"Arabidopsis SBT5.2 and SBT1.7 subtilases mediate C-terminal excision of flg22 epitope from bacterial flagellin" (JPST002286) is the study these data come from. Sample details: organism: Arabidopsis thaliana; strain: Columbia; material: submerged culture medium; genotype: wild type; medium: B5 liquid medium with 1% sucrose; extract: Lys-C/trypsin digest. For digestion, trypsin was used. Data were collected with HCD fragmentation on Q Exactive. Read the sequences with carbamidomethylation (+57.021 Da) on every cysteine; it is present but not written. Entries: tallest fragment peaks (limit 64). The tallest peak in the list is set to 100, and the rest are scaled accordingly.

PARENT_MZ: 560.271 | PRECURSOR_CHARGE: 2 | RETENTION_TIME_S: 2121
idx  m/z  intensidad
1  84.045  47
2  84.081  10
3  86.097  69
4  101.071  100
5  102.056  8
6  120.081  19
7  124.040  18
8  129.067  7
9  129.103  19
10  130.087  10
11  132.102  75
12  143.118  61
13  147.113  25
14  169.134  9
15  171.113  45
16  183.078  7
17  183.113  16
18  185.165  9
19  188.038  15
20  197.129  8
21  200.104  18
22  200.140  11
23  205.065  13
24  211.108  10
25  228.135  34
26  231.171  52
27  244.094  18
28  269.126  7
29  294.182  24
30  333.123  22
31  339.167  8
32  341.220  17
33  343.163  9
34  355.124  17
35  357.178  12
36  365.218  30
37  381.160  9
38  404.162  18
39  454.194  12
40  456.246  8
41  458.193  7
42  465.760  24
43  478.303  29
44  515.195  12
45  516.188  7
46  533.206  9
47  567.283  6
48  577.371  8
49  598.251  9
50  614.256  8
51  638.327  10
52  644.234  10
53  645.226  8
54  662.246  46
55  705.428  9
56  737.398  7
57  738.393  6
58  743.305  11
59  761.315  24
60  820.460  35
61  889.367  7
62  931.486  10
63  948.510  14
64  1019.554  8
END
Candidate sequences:
#1 GM[+15.9949]QAEEVQVI - 0.99
Mods: oxidation on M2
Elemental formula: C46H78N12O18S
Calculated monoisotopic mass: 1118.5278 Da
Explained intensity: 48%
Protein match: Cold shock protein CapB (capB, P0A105)
Marked peaks: immonium E-H2O = 84.045 | immonium L/I = 86.097 | immonium Q = 101.071 | immonium E = 102.056 | y(1) = 132.102 | b(2) = 205.065 | y(2) = 231.171 | b(3)-CH4SO = 269.126 | b(3) = 333.123 | internal-EVQ-H2O = 339.167 | y(3)-H2O = 341.220 | internal-EVQ = 357.178 | b(4) = 404.162 | internal-EVQV = 456.246 | internal-QAEE = 458.193 | b(5)-H2O = 515.195 | b(5) = 533.206 | b(6)-CH4SO = 598.251 | b(6)-H2O = 644.234 | b(6)-NH3 = 645.226 | b(6) = 662.246 | b(7)-H2O = 743.305 | b(7) = 761.315 | b(8) = 889.367
Probable co-eluting peptide: VAQDQVLAFK, charge 2, m/z 559.81; its peaks: y(1) = 147.113 | b(2) = 171.113 | y(2) = 294.182 | y(3) = 365.218 | y(4) = 478.303 | y(5) = 577.371 | y(6) = 705.428 | y(7) = 820.460 | y(9) = 1019.554